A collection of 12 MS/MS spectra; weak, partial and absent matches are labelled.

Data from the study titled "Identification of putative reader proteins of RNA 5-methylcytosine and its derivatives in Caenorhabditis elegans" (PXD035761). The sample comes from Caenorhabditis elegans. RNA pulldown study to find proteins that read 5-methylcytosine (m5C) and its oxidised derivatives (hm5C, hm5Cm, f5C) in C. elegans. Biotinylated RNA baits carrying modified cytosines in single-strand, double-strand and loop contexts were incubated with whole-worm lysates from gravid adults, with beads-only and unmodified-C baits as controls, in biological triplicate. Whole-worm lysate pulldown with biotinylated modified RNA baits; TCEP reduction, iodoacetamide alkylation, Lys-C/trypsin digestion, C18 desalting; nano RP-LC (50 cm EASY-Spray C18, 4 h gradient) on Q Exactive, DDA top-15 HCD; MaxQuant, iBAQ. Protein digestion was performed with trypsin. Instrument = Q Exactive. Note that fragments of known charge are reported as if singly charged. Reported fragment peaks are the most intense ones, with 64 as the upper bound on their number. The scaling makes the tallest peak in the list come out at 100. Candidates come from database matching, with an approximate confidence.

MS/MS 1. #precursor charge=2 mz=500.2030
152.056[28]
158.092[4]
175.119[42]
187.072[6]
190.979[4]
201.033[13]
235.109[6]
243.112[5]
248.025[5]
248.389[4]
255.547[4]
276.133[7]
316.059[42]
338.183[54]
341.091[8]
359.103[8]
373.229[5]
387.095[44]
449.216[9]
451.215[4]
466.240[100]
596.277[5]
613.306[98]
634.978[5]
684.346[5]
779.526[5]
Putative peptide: C(+39.99)GDAFQYR [75%]
Fragment ions:
152.056[28] <?>
158.092[4] <y1-NH3>
175.119[42] <y1>
187.072[6] <internal-DA>
190.979[4] <?>
201.033[13] <b2>
235.109[6] <?>
243.112[5] <?>
248.025[5] <?>
248.389[4] <?>
255.547[4] <?>
276.133[7] <internal-FQ>
316.059[42] <b3>
338.183[54] <y2>
341.091[8] <?>
359.103[8] <a4>
373.229[5] <?>
387.095[44] <b4>
449.216[9] <y3-NH3>
451.215[4] <?>
466.240[100] <y3>
596.277[5] <y4-NH3>
613.306[98] <y4>
634.978[5] <?>
684.346[5] <y5>
779.526[5] <?>

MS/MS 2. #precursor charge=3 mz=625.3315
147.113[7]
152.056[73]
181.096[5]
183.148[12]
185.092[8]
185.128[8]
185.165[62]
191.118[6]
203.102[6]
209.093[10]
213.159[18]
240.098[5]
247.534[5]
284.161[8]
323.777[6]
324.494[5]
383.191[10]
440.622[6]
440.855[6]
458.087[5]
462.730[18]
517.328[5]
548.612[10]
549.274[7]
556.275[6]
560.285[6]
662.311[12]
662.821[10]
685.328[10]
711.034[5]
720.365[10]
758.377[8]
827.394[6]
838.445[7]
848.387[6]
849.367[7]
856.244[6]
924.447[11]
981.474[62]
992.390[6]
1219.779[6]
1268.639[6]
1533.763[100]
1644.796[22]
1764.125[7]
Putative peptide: VIQPLGDGLGPAAENTH(+57.02)K [70%]
Fragment ions:
147.113[7] <y1>
152.056[73] <?>
181.096[5] <?>
183.148[12] <?>
185.092[8] <?>
185.128[8] <?>
185.165[62] <a2>
191.118[6] <?>
203.102[6] <?>
209.093[10] <?>
213.159[18] <b2>
240.098[5] <?>
247.534[5] <?>
284.161[8] <?>
323.777[6] <?>
324.494[5] <?>
383.191[10] <internal-PLGD>
440.622[6] <?>
440.855[6] <?>
458.087[5] <?>
462.730[18] <y8^2>
517.328[5] <?>
548.612[10] <?>
549.274[7] <?>
556.275[6] <y4>
560.285[6] <?>
662.311[12] <y13^2>
662.821[10] <?>
685.328[10] <y5>
711.034[5] <?>
720.365[10] <?>
758.377[8] <y15-H2O^2>
827.394[6] <y7>
838.445[7] <?>
848.387[6] <?>
849.367[7] <?>
856.244[6] <?>
924.447[11] <y8>
981.474[62] <y9>
992.390[6] <?>
1219.779[6] <?>
1268.639[6] <?>
1533.763[100] <b16>
1644.796[22] <y16-NH3>
1764.125[7] <?>

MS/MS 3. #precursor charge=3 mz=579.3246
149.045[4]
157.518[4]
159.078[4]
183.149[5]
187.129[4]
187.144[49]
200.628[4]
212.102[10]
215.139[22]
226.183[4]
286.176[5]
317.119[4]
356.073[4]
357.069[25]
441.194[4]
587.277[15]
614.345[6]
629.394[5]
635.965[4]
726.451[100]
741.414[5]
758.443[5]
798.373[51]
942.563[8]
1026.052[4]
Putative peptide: MRAPMPNPLPLEVLR isolated at M+2 [90%]
Molecular formula: C77H132N22O19S2
Theoretical neutral mass: 1732.9481 Da
Intensity explained: 51%
Fragment ions:
149.045[4] <?>
157.518[4] <?>
159.078[4] <?>
183.149[5] <?>
187.129[4] <?>
187.144[49] <?>
200.628[4] <?>
212.102[10] <internal-PN>
215.139[22] <?>
226.183[4] <?>
286.176[5] <?>
317.119[4] <?>
356.073[4] <?>
357.069[25] <?>
441.194[4] <?>
587.277[15] <b5>
614.345[6] <?>
629.394[5] <y5>
635.965[4] <?>
726.451[100] <y6>
741.414[5] <?>
758.443[5] <?>
798.373[51] <b7>
942.563[8] <?>
1026.052[4] <?>

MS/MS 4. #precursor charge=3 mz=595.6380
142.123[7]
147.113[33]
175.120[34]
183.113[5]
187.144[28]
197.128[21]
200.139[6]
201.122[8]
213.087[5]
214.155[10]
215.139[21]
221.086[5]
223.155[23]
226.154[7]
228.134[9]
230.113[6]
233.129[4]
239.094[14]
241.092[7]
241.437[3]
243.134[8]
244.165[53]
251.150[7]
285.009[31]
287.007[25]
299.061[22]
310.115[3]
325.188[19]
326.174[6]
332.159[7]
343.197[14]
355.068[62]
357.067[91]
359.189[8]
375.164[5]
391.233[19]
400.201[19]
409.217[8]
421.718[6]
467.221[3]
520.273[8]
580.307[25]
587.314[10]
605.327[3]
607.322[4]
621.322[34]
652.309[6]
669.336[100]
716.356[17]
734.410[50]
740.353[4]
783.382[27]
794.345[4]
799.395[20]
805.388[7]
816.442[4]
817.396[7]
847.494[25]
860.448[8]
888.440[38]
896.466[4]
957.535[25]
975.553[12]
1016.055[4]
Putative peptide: RDTTLETALNPYAYR isolated at M+1 [99%]
Molecular formula: C78H122N22O26
Theoretical neutral mass: 1782.8901 Da
Intensity explained: 30%
Fragment ions:
142.123[7] <?>
147.113[33] <?>
175.120[34] <y1>
183.113[5] <?>
187.144[28] <?>
197.128[21] <?>
200.139[6] <?>
201.122[8] <?>
213.087[5] <?>
214.155[10] <?>
215.139[21] <?>
221.086[5] <?>
223.155[23] <?>
226.154[7] <?>
228.134[9] <?>
230.113[6] <?>
233.129[4] <?>
239.094[14] <?>
241.092[7] <?>
241.437[3] <?>
243.134[8] <?>
244.165[53] <?>
251.150[7] <?>
285.009[31] <?>
287.007[25] <?>
299.061[22] <?>
310.115[3] <?>
325.188[19] <internal-LNP>
326.174[6] <?>
332.159[7] <internal-PYA>
343.197[14] <?>
355.068[62] <?>
357.067[91] <?>
359.189[8] <?>
375.164[5] <internal-NPY>
391.233[19] <?>
400.201[19] <b7-H2O^2>
409.217[8] <y3>
421.718[6] <?>
467.221[3] <?>
520.273[8] <?>
580.307[25] <?>
587.314[10] <b5>
605.327[3] <?>
607.322[4] <?>
621.322[34] <?>
652.309[6] <y5-NH3>
669.336[100] <y5>
716.356[17] <b6>
734.410[50] <?>
740.353[4] <?>
783.382[27] <y6>
794.345[4] <?>
799.395[20] <b7-H2O>
805.388[7] <b14^2>
816.442[4] <?>
817.396[7] <b7>
847.494[25] <?>
860.448[8] <a8>
888.440[38] <b8>
896.466[4] <y7>
957.535[25] <?>
975.553[12] <?>
1016.055[4] <?>

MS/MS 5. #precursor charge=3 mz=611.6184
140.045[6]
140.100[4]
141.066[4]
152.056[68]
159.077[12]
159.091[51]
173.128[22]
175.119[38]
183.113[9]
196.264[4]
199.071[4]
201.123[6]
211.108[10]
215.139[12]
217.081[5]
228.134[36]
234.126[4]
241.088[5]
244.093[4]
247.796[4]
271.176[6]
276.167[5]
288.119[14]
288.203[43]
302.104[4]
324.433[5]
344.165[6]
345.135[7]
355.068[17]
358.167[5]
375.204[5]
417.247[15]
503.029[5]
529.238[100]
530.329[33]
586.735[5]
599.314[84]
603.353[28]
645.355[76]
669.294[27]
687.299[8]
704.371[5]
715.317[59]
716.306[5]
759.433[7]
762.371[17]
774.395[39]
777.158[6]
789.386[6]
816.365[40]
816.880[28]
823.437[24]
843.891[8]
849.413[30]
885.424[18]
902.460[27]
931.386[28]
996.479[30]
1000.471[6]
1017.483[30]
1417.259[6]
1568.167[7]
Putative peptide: REGADWTDQQ(+0.98)DLELR [99%]
Molecular formula: C76H117N23O30
Theoretical neutral mass: 1831.8337 Da
Precursor error: -0.2 ppm
Intensity explained: 51%
Fragment ions:
140.045[6] <?>
140.100[4] <?>
141.066[4] <?>
152.056[68] <?>
159.077[12] <?>
159.091[51] <W immonium>
173.128[22] <?>
175.119[38] <y1>
183.113[9] <?>
196.264[4] <?>
199.071[4] <internal-TD-H2O>
201.123[6] <?>
211.108[10] <?>
215.139[12] <?>
217.081[5] <internal-TD>
228.134[36] <?>
234.126[4] <?>
241.088[5] <?>
244.093[4] <internal-DQ>
247.796[4] <?>
271.176[6] <y2-NH3>
276.167[5] <?>
288.119[14] <?>
288.203[43] <y2>
302.104[4] <?>
324.433[5] <?>
344.165[6] <?>
345.135[7] <?>
355.068[17] <?>
358.167[5] <b6^2>
375.204[5] <?>
417.247[15] <y3>
503.029[5] <?>
529.238[100] <b5>
530.329[33] <y4>
586.735[5] <?>
599.314[84] <?>
603.353[28] <?>
645.355[76] <y5>
669.294[27] <?>
687.299[8] <?>
704.371[5] <?>
715.317[59] <b6>
716.306[5] <?>
759.433[7] <?>
762.371[17] <?>
774.395[39] <y6>
777.158[6] <?>
789.386[6] <?>
816.365[40] <b7>
816.880[28] <?>
823.437[24] <?>
843.891[8] <?>
849.413[30] <?>
885.424[18] <y7-NH3>
902.460[27] <y7>
931.386[28] <b8>
996.479[30] <?>
1000.471[6] <y8-NH3>
1017.483[30] <y8>
1417.259[6] <?>
1568.167[7] <?>

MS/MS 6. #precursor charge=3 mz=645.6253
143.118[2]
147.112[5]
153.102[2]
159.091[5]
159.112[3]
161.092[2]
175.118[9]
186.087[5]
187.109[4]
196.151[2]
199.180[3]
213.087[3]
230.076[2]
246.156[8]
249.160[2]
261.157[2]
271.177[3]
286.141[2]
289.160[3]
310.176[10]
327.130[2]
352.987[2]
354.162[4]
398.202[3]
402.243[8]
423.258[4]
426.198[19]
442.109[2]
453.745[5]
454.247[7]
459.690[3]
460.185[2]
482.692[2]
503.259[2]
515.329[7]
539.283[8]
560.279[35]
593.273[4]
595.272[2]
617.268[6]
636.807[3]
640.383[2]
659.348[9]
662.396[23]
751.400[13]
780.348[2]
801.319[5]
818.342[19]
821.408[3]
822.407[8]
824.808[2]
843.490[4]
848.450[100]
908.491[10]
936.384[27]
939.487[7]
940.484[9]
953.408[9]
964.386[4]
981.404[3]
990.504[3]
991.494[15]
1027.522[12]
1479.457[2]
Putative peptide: GDFKRSYDGGSFGGQN(+0.98)NK [30%]; or GDFKRSYDGGSFGGQNNK isolated at M+1 [10%]; or GDFKRSYDGGSFGGQNN(+0.98)K [10%]
Deamidation and a 13C precursor both add about 1 Da.
Fragment ions (top candidate):
143.118[2] <?>
147.112[5] <y1>
153.102[2] <?>
159.091[5] <?>
159.112[3] <?>
161.092[2] <?>
175.118[9] <?>
186.087[5] <?>
187.109[4] <?>
196.151[2] <?>
199.180[3] <?>
213.087[3] <?>
230.076[2] <?>
246.156[8] <?>
249.160[2] <?>
261.157[2] <y2>
271.177[3] <?>
286.141[2] <?>
289.160[3] <?>
310.176[10] <?>
327.130[2] <?>
352.987[2] <?>
354.162[4] <?>
398.202[3] <?>
402.243[8] <?>
423.258[4] <?>
426.198[19] <?>
442.109[2] <?>
453.745[5] <?>
454.247[7] <?>
459.690[3] <?>
460.185[2] <?>
482.692[2] <?>
503.259[2] <?>
515.329[7] <?>
539.283[8] <?>
560.279[35] <?>
593.273[4] <?>
595.272[2] <?>
617.268[6] <?>
636.807[3] <?>
640.383[2] <?>
659.348[9] <?>
662.396[23] <?>
751.400[13] <?>
780.348[2] <b15^2>
801.319[5] <?>
818.342[19] <?>
821.408[3] <?>
822.407[8] <?>
824.808[2] <?>
843.490[4] <?>
848.450[100] <?>
908.491[10] <?>
936.384[27] <?>
939.487[7] <?>
940.484[9] <?>
953.408[9] <?>
964.386[4] <?>
981.404[3] <?>
990.504[3] <?>
991.494[15] <?>
1027.522[12] <?>
1479.457[2] <?>

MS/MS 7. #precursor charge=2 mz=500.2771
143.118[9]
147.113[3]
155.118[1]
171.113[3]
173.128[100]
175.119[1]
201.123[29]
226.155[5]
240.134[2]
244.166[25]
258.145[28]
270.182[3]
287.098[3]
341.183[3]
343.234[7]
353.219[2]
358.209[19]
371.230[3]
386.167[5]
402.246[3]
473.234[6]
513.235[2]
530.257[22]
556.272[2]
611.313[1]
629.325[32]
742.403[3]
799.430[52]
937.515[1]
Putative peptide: TVGIVGN(+0.98)NPK [90%]; or TVGIVGNN(+0.98)PK [5%]
The peaks do not settle the modification site.
Molecular formula: C43H74N12O15
Theoretical neutral mass: 998.5397 Da
Precursor error: -0.0 ppm
Intensity explained: 97%
Fragment ions (top candidate):
143.118[9] <internal-GI-CO>
147.113[3] <y1>
155.118[1] <?>
171.113[3] <internal-GI>
173.128[100] <a2>
175.119[1] <?>
201.123[29] <b2>
226.155[5] <y2-H2O>
240.134[2] <b3-H2O>
244.166[25] <y2>
258.145[28] <b3>
270.182[3] <internal-VGI>
287.098[3] <internal-GN(+0.98)N>
341.183[3] <y3-NH3>
343.234[7] <a4>
353.219[2] <b4-H2O>
358.209[19] <y3>
371.230[3] <b4>
386.167[5] <internal-VGN(+0.98)N>
402.246[3] <?>
473.234[6] <y4>
513.235[2] <y5-NH3>
530.257[22] <y5>
556.272[2] <?>
611.313[1] <?>
629.325[32] <y6>
742.403[3] <y7>
799.430[52] <y8>
937.515[1] <?>

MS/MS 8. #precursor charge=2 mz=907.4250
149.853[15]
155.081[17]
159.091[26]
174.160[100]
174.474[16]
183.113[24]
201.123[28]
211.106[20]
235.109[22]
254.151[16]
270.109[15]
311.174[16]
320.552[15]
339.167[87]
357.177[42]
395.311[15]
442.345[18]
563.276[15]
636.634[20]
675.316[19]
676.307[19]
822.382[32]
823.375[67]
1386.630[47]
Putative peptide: EVQASFETVFGGNWN(+0.98)K [50%]; or EVQASFETVFGGN(+0.98)WNK [35%]
The peaks do not settle the modification site.
Fragment ions (top candidate):
149.853[15] <?>
155.081[17] <?>
159.091[26] <W immonium>
174.160[100] <?>
174.474[16] <?>
183.113[24] <?>
201.123[28] <a2>
211.106[20] <b2-H2O>
235.109[22] <internal-SF>
254.151[16] <?>
270.109[15] <?>
311.174[16] <?>
320.552[15] <?>
339.167[87] <b3-H2O>
357.177[42] <b3>
395.311[15] <?>
442.345[18] <?>
563.276[15] <?>
636.634[20] <?>
675.316[19] <?>
676.307[19] <y6>
822.382[32] <?>
823.375[67] <y7>
1386.630[47] <y12>

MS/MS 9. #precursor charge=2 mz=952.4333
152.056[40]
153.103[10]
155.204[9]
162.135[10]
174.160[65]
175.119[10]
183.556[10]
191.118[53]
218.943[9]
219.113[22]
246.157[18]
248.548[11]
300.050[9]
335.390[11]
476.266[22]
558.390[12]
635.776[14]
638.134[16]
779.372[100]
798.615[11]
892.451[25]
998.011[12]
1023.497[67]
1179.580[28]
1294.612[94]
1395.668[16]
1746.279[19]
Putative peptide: AFSDSTN(+0.98)GVMISTDVMAR isolated at M+1 [90%]
Molecular formula: C78H127N21O30S2
Theoretical neutral mass: 1901.8499 Da
Intensity explained: 63%
Fragment ions:
152.056[40] <?>
153.103[10] <?>
155.204[9] <?>
162.135[10] <?>
174.160[65] <?>
175.119[10] <y1>
183.556[10] <?>
191.118[53] <a2>
218.943[9] <?>
219.113[22] <b2>
246.157[18] <y2>
248.548[11] <?>
300.050[9] <?>
335.390[11] <?>
476.266[22] <y4>
558.390[12] <?>
635.776[14] <?>
638.134[16] <?>
779.372[100] <y7>
798.615[11] <?>
892.451[25] <y8>
998.011[12] <?>
1023.497[67] <y9>
1179.580[28] <y11>
1294.612[94] <y12>
1395.668[16] <y13>
1746.279[19] <?>

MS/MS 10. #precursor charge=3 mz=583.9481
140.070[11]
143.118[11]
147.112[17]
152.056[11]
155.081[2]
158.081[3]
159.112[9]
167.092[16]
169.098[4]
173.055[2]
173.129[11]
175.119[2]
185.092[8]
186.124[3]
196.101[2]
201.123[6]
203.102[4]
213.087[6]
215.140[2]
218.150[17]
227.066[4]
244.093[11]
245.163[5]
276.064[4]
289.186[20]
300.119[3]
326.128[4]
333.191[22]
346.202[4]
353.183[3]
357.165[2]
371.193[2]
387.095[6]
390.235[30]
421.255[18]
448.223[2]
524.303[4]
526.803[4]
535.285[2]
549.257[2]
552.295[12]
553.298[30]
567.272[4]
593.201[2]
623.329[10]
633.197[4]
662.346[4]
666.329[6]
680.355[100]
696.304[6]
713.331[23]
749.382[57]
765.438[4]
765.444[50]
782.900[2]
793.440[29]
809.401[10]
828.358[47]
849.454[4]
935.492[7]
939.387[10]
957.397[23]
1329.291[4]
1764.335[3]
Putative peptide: LLH(+57.02)MAGIEDC(+57.02)YTAAK [40%]; or (+57.02)-LLHMAGIEDC(+57.02)YTAAK [30%]
The peaks do not settle the modification site.
Fragment ions (top candidate):
140.070[11] <?>
143.118[11] <?>
147.112[17] <y1>
152.056[11] <?>
155.081[2] <?>
158.081[3] <?>
159.112[9] <?>
167.092[16] <?>
169.098[4] <?>
173.055[2] <?>
173.129[11] <?>
175.119[2] <?>
185.092[8] <?>
186.124[3] <?>
196.101[2] <?>
201.123[6] <y2-NH3>
203.102[4] <?>
213.087[6] <?>
215.140[2] <?>
218.150[17] <y2>
227.066[4] <?>
244.093[11] <?>
245.163[5] <?>
276.064[4] <internal-DC(+57.02)>
289.186[20] <y3>
300.119[3] <?>
326.128[4] <internal-H(+57.02)M>
333.191[22] <?>
346.202[4] <?>
353.183[3] <?>
357.165[2] <y6^2>
371.193[2] <internal-AGIE>
387.095[6] <?>
390.235[30] <y4>
421.255[18] <b3>
448.223[2] <?>
524.303[4] <a4>
526.803[4] <?>
535.285[2] <y5-H2O>
549.257[2] <?>
552.295[12] <b4>
553.298[30] <y5>
567.272[4] <?>
593.201[2] <?>
623.329[10] <b5>
633.197[4] <?>
662.346[4] <b6-H2O>
666.329[6] <?>
680.355[100] <b6>
696.304[6] <y6-NH3>
713.331[23] <y6>
749.382[57] <?>
765.438[4] <?>
765.444[50] <a7>
782.900[2] <?>
793.440[29] <b7>
809.401[10] <?>
828.358[47] <y7>
849.454[4] <?>
935.492[7] <?>
939.387[10] <y8-H2O>
957.397[23] <y8>
1329.291[4] <?>
1764.335[3] <?>

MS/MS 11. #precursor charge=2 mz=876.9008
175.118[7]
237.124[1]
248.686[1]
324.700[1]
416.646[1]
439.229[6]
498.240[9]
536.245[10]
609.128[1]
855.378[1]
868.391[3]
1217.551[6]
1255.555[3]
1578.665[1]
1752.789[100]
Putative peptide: TYRN(+0.98)ASVEFADAHDR [60%]
Fragment ions:
175.118[7] <y1>
237.124[1] <a2>
248.686[1] <?>
324.700[1] <?>
416.646[1] <?>
439.229[6] <?>
498.240[9] <y4>
536.245[10] <b4>
609.128[1] <?>
855.378[1] <?>
868.391[3] <precursor-NH3^2>
1217.551[6] <y11>
1255.555[3] <b11>
1578.665[1] <b14>
1752.789[100] <precursor>

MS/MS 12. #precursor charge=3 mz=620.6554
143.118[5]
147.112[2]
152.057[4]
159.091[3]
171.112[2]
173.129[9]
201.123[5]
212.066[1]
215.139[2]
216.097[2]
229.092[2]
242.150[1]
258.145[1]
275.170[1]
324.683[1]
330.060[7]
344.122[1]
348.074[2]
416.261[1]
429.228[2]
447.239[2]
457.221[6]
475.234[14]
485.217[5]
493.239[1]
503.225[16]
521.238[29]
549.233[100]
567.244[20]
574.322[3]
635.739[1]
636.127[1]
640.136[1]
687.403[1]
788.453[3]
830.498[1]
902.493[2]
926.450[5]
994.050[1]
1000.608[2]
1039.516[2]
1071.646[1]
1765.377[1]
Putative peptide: NNDQISALTNTLDALQK isolated at M+1 [90%]
Molecular formula: C77H131N23O30
Theoretical neutral mass: 1857.9432 Da
Intensity explained: 13%
Fragment ions:
143.118[5] <?>
147.112[2] <y1>
152.057[4] <?>
159.091[3] <?>
171.112[2] <?>
173.129[9] <?>
201.123[5] <?>
212.066[1] <b2-NH3>
215.139[2] <?>
216.097[2] <?>
229.092[2] <b2>
242.150[1] <?>
258.145[1] <y2-NH3>
275.170[1] <y2>
324.683[1] <?>
330.060[7] <?>
344.122[1] <b3>
348.074[2] <?>
416.261[1] <?>
429.228[2] <?>
447.239[2] <?>
457.221[6] <?>
475.234[14] <?>
485.217[5] <?>
493.239[1] <?>
503.225[16] <?>
521.238[29] <?>
549.233[100] <?>
567.244[20] <b5-H2O>
574.322[3] <y5>
635.739[1] <?>
636.127[1] <?>
640.136[1] <?>
687.403[1] <y6>
788.453[3] <y7>
830.498[1] <?>
902.493[2] <y8>
926.450[5] <?>
994.050[1] <?>
1000.608[2] <?>
1039.516[2] <?>
1071.646[1] <?>
1765.377[1] <?>